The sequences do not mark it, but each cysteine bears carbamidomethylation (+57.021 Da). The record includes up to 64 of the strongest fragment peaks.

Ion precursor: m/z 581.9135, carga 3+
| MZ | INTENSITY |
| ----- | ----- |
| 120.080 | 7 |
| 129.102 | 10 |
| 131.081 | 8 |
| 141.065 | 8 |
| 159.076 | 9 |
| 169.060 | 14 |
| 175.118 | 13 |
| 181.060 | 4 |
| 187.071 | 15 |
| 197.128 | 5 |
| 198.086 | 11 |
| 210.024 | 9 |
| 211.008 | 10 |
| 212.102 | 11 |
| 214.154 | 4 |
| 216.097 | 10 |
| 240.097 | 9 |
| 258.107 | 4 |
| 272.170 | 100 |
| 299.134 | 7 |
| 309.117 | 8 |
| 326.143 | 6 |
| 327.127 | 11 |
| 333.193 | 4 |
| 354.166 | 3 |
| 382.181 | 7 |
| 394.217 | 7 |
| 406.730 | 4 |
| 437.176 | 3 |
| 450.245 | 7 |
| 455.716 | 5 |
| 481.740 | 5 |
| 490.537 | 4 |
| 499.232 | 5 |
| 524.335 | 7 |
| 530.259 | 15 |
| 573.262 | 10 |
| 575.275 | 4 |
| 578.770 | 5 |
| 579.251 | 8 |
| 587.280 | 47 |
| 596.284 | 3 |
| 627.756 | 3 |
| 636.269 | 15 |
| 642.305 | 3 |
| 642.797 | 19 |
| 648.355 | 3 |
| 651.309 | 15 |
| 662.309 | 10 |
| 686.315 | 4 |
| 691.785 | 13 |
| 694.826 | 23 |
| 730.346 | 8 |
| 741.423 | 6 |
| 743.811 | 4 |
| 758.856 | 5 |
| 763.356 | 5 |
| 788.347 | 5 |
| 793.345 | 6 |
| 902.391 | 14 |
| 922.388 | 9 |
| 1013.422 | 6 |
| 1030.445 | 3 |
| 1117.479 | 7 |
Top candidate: EGASQNCSFPRAS[Phospho]PR 99%
Modified residues: phosphorylation on S13 | Chemical formula: C67H107N24O27PS | Error: -0.5 ppm | Intensity explained: 62% | Bond coverage: 9 of 14 | Order not shown by the fragments: E1-G2, S4-Q5, P10-S13
Fragment assignments: 175.118 [y1] | 272.170 [y2] | 763.356 [y6] | 382.181 [y6^2] | 455.716 [y7^2] | 499.232 [y8^2] | 579.251 [y9^2] | 636.269 [y10^2] | 743.811 [y12^2] | 187.071 [b2] | 258.107 [b3] | 333.193 [y6-H3PO4^2] | 406.730 [y7-H3PO4^2] | 450.245 [y8-H3PO4^2] | 530.259 [y9-H3PO4^2] | 587.280 [y10-H3PO4^2] | 627.756 [y10-NH3^2] | 651.309 [y11-H3PO4^2] | 691.785 [y11-NH3^2] | 694.826 [y12-H3PO4^2] | 730.346 [y13-H3PO4^2] | 758.856 [y14-H3PO4^2] | 169.060 [b2-H2O] | 240.097 [b3-H2O] | 327.127 [b4-H2O] | 159.076 [a2] | 198.086 [internal SQ-H2O] | 216.097 [internal SQ] | 120.080 [imm F]

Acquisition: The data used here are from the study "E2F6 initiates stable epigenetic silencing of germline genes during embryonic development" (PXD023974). The specimen is from Mus musculus. Recorded for this sample: strain: E14TG2a embryonic stem cells; material: nuclear extract; genotype: 3xHA-E2F6 expressing; treatment: anti-HA immunoprecipitation. The instrument was Q Exactive Plus.